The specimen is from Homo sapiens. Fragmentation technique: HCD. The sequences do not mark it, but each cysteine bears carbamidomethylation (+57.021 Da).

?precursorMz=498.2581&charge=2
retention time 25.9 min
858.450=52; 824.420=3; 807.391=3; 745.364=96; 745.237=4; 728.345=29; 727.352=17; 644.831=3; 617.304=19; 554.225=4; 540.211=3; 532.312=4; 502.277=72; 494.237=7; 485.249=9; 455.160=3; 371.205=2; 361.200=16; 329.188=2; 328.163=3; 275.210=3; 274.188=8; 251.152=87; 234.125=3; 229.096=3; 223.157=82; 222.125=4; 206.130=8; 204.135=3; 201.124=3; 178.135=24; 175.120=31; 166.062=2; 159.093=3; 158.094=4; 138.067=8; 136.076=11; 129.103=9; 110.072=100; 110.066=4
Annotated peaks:
m/z 175.120: y1 +R
m/z 274.188: y2 +V
m/z 502.277: y4 +NN
m/z 617.304: y5 +D
m/z 745.364: y6 +Q
m/z 858.450: y7 +L
m/z 251.152: b2 +HL
m/z 494.237: b4 +QD
m/z 158.094: y1-NH3
m/z 371.205: y3-NH3
m/z 485.249: y4-NH3
m/z 727.352: y6-H2O
m/z 361.200: b3-H2O
m/z 223.157: a2
m/z 229.096: int. NN
m/z 328.163: int. NNV
m/z 110.072: Imm-H
Assignment: HLQDNNVR (prob. 0.99)
Modifications: none
Elemental formula: C40H66N16O14
Theoretical neutral mass: 994.4944 Da
Bonds covered: 6 of 7
From protein: Leucine-rich repeat transmembrane protein FLRT1 (FLRT1, Q9NZU1)
Location: 133-140
Taxon: Homo sapiens
Measured neutral mass: 994.502 Da
Stretches of unproven order: none